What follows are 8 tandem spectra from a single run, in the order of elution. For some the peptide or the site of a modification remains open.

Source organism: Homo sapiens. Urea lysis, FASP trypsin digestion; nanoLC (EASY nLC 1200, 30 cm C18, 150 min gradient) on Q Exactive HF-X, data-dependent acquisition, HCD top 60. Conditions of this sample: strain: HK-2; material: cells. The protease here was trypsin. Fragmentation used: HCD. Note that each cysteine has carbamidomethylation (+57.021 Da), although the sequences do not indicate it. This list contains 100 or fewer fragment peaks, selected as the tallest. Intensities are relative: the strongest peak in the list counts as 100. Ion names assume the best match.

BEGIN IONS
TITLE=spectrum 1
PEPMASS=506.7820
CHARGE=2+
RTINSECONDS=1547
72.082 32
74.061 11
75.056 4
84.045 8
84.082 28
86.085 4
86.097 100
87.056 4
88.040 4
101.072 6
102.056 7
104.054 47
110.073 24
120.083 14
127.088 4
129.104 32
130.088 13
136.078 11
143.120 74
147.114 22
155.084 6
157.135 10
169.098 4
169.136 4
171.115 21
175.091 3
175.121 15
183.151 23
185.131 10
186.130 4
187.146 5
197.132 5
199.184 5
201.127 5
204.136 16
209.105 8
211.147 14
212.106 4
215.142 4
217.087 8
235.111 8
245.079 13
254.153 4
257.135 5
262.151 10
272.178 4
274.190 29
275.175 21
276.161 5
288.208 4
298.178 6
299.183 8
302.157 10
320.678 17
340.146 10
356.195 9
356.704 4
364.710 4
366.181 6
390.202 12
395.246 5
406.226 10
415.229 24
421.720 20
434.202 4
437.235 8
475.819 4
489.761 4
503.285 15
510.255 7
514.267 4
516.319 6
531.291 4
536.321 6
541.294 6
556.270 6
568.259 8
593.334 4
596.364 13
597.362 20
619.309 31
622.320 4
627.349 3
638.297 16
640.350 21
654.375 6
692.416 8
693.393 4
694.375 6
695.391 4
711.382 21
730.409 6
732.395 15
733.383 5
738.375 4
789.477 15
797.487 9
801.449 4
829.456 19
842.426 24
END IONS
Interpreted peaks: immonium V = 72.082; immonium E-H2O = 84.045; immonium L/I = 86.097; a1 = 87.056; immonium D = 88.040; immonium E = 102.056; y1 = 175.121; b2 = 212.106; y2 = 288.208; y6-H2O 2+ = 356.704; y4 = 516.319; y5-H2O = 597.362; y6 = 730.409; y7 = 801.449
Proposed peptide: NPADVVEIR
Estimated probability: 0.40

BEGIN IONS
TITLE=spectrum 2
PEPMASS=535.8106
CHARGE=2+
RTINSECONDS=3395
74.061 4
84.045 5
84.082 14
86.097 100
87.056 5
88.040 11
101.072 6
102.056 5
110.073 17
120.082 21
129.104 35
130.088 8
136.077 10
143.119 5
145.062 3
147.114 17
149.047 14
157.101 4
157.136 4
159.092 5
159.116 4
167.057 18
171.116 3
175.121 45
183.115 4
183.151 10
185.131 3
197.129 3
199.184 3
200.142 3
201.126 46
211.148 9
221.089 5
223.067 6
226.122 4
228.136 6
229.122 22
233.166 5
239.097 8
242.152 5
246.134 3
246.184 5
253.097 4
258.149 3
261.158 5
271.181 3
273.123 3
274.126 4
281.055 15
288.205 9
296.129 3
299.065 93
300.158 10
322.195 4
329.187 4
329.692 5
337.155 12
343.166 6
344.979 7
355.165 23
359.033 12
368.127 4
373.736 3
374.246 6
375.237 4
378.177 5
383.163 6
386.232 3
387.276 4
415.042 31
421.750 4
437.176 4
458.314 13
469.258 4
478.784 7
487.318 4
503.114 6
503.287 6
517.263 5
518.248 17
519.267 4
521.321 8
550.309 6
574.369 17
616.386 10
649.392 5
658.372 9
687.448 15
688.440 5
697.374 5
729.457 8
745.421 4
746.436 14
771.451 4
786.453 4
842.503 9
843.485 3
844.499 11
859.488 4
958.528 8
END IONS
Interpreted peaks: immonium K-NH3 = 84.082; immonium L/I = 86.097; immonium N = 87.056; a1 = 88.040; immonium H = 110.073; immonium F = 120.082; y1-H2O = 129.104; y1-NH3 = 130.088; y1 = 147.114; a2 = 201.126; b2 = 229.122; y2 = 261.158; b3 = 300.158; y5 2+ = 329.692; y3 = 374.246; y6 2+ = 386.232; y7 2+ = 421.750; int ALHF = 469.258; y4 = 521.321; b5 = 550.309; y5 = 658.372; b6 = 697.374; y6 = 771.451; y7 = 842.503
Proposed peptide: DLALHFLNK
Estimated probability: 0.85

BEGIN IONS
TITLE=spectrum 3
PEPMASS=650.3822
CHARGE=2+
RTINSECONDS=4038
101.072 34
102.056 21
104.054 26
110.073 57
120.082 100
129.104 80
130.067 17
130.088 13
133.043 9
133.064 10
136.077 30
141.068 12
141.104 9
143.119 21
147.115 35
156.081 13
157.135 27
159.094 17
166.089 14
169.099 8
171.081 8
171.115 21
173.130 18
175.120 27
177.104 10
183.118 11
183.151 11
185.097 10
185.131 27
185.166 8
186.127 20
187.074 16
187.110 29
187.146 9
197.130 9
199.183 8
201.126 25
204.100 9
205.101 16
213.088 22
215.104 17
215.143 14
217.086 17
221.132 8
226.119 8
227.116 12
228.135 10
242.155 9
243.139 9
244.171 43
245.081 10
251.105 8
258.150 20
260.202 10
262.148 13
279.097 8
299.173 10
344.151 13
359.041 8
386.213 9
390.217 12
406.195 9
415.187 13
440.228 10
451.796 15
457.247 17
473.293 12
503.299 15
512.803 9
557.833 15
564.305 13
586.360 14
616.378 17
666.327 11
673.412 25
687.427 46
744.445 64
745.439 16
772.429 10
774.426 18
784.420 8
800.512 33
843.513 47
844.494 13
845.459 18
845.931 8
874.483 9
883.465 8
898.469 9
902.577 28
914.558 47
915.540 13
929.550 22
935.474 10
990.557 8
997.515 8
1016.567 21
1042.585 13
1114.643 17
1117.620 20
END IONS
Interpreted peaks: immonium Q = 101.072; y1 = 175.120; b3 = 258.150; b4 = 386.213; b5 = 457.247; y5 = 473.293; y11-H2O 2+ = 512.803; y6 = 586.360; y7 = 673.412; y8 = 744.445; y9 = 843.513; y10 = 914.558; y11 = 1042.585
Proposed peptide: SGLQAVASIAGGIR
Estimated probability: 0.90

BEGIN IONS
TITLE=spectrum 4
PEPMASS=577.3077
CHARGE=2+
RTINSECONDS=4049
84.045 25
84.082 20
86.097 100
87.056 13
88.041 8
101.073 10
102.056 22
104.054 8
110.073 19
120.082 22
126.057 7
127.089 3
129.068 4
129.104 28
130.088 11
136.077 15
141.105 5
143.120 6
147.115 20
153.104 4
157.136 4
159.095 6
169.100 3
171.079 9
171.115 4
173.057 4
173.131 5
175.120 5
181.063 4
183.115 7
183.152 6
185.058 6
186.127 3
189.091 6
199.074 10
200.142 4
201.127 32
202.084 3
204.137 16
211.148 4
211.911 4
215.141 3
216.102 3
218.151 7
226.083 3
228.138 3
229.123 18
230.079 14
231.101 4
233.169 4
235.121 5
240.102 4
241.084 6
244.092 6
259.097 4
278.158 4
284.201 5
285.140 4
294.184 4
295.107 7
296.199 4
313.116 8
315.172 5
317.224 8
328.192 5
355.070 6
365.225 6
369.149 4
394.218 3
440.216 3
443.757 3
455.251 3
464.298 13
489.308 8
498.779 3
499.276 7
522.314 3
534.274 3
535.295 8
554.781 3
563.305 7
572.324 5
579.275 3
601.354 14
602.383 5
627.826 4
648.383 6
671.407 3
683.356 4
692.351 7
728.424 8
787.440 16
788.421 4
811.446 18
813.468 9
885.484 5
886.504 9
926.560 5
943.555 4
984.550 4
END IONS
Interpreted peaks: immonium K-NH3 = 84.082; immonium L/I = 86.097; a1 = 88.041; immonium M = 104.054; y1-H2O = 129.104; y1-NH3 = 130.088; immonium Y = 136.077; y1 = 147.115; b2 = 173.057; a3 = 202.084; int GGI = 228.138; b3 = 230.079; y2 = 278.158; y5 = 535.295; y6 = 648.383; y7 = 811.446
Proposed peptide: DGGIYIGSIMK
Estimated probability: 0.90

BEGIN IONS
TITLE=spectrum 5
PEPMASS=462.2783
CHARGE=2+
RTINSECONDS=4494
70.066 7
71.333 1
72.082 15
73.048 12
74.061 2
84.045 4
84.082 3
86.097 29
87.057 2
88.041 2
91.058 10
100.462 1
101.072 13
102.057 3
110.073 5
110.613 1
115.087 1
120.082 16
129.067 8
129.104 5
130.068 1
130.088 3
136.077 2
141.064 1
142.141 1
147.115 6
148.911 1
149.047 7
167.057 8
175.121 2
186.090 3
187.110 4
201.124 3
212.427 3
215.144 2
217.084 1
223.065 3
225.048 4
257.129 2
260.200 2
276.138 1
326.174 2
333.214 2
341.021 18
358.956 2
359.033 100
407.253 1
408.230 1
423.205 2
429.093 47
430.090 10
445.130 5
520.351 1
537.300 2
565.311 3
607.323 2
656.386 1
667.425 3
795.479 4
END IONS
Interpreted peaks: immonium K-NH3 = 84.082; immonium L/I = 86.097; a2 = 101.072; immonium F = 120.082; b2 = 129.067; y1-H2O = 129.104; y1-NH3 = 130.088; y1 = 147.115; b3 = 186.090; b4 = 257.129; y2 = 260.200; int GAF = 276.138; int FFI = 408.230; int GAFF = 423.205; y4 = 520.351; y5 = 667.425; y7 = 795.479
Proposed peptide: GAGAFFILK
Estimated probability: 0.80

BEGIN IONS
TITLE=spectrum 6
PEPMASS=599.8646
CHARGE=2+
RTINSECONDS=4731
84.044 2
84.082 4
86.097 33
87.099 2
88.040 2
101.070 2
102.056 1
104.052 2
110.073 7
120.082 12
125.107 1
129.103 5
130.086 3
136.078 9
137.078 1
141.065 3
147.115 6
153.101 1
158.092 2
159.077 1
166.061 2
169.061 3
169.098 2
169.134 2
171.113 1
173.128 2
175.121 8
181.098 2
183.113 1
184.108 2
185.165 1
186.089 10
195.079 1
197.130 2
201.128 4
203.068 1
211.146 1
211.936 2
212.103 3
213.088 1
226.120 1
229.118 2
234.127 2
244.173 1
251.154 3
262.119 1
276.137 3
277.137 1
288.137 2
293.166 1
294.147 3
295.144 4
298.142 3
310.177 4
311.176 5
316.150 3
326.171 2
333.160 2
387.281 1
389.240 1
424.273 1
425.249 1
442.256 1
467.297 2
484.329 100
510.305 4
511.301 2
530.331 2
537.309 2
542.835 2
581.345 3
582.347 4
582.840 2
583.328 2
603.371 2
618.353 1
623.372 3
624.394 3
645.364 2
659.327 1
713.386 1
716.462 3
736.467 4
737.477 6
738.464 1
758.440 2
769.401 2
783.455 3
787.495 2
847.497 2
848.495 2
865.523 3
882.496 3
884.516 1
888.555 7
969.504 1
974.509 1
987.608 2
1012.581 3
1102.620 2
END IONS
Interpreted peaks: immonium E-H2O = 84.044; immonium K-NH3 = 84.082; immonium L/I = 86.097; immonium L/I isotope = 87.099; immonium E = 102.056; y1-H2O = 129.103; y1-NH3 = 130.086; y1 = 147.115; a2 = 184.108; b2-NH3 = 195.079; b2 = 212.103; b3-H2O = 293.166; b3-NH3 = 294.147; b3 = 311.176; y3 = 389.240; y10 2+ = 542.835; y5 = 603.371; y6 = 716.462; y7 = 787.495; y8 = 888.555; y9 = 987.608
Proposed peptide: NPVTALTLLEK
Estimated probability: 0.95

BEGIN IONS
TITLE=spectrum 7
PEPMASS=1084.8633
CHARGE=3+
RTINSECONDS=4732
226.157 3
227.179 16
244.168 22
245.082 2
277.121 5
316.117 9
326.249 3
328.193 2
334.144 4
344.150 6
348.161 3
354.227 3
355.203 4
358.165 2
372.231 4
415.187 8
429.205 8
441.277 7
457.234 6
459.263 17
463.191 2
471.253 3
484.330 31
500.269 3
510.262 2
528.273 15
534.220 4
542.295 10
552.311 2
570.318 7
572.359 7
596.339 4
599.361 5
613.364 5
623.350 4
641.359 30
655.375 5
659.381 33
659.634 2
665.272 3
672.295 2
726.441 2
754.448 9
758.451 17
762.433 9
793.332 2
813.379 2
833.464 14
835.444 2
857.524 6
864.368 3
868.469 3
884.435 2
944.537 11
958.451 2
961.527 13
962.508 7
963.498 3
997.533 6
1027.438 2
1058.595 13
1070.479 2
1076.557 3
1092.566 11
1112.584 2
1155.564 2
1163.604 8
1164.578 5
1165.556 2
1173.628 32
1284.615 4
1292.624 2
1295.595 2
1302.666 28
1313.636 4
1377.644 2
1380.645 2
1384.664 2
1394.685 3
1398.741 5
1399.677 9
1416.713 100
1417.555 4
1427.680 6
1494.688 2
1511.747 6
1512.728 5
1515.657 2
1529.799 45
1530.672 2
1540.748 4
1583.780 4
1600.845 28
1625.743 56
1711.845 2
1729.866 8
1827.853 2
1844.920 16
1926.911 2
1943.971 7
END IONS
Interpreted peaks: -
Proposed peptide: unknown

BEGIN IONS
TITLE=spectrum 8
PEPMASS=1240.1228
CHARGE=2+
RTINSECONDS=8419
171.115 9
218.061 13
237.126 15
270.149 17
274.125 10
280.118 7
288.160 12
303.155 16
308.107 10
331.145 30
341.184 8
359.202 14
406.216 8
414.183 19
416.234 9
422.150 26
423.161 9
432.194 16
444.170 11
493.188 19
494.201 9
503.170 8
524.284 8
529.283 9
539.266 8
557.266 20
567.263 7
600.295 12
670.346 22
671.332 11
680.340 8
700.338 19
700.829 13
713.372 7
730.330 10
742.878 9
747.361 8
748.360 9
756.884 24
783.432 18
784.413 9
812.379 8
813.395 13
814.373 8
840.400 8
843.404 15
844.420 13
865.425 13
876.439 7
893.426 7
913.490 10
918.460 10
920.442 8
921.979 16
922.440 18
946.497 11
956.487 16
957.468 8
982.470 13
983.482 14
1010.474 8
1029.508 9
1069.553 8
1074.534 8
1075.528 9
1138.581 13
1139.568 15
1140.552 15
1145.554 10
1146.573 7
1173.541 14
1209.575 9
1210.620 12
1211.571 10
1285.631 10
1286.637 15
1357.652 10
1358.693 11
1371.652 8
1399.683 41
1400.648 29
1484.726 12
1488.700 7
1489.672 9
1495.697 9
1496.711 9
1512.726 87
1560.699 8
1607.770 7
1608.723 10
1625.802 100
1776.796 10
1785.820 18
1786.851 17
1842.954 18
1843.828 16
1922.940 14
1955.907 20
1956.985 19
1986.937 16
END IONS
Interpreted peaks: y2 = 237.126; int TSV-H2O = 270.149; int TSV = 288.160; int ICG = 331.145; int CGIT = 432.194; b4 = 444.170; y5 = 524.284; b5 = 557.266; b6 = 670.346; b12 2+ = 700.338; b13-NH3 2+ = 748.360; b13 2+ = 756.884; b7 = 783.432; y15-NH3 2+ = 840.400; b15 2+ = 893.426; b8 = 946.497; y19-NH3 2+ = 1074.534; y20-NH3 2+ = 1138.581; b11 = 1285.631; b11 isotope = 1286.637; b12 = 1399.683; b13-NH3 = 1495.697; b13-NH3 isotope = 1496.711; b13 = 1512.726; b14 = 1625.802; b15 = 1785.820; y17 = 1922.940
Proposed peptide: ADQELLLYSHDNIICGITSVAF
Estimated probability: 0.90